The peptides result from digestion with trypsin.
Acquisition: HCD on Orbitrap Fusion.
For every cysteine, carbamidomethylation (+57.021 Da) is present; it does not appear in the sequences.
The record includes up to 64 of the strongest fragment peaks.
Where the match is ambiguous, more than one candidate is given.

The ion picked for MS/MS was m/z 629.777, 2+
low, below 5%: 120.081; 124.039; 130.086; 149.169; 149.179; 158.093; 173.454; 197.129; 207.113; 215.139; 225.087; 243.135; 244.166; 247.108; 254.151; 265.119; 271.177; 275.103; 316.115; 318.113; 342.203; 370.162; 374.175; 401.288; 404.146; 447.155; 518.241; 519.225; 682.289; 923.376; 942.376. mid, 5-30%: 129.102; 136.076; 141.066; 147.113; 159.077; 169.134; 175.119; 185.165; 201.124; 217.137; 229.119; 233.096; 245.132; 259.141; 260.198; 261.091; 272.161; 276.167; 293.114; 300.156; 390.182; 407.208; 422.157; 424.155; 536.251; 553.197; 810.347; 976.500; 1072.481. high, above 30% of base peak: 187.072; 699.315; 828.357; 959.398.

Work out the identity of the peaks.
y1 +R 175.119 | y2 +T 276.167 | y3 +M 407.208 | y4 +E 536.251 | y5 +Y 699.315 | y6 +E 828.357 | y7 +M 959.398 | y8 +I 1072.481 | b2 +GE 187.072 | b3 +I 300.156 | y1-NH3 158.093 | y2-NH3 259.141 | y3-NH3 390.182 | y4-H2O 518.241 | y4-NH3 519.225 | y5-NH3 682.289 | y6-H2O 810.347 | y7-NH3 942.376 | a2 159.077 | a3 272.161 | internal EI-CO 215.139 | internal IM-CO 217.137 | internal MT 233.096 | internal EI 243.135 | internal IM 245.132 | internal ME 261.091 | internal EY-CO 265.119 | internal EY-H2O 275.103 | internal EY 293.114 | internal EIM 374.175 | internal EYE-H2O 404.146 | internal EYE 422.157 | internal MEY 424.155 | internal MEYE 553.197 | imm(Y) 136.076

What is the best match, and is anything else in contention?
GEIMEYEMTR
Confidence: 99%
Runners-up: none close

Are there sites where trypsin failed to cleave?
No site was missed.

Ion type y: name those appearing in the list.
y1, y2, y3, y4, y5, y6, y7 and y8.

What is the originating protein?
Lipoprotein (HMPREF0397_1640, D5REK5), residues 79 to 88.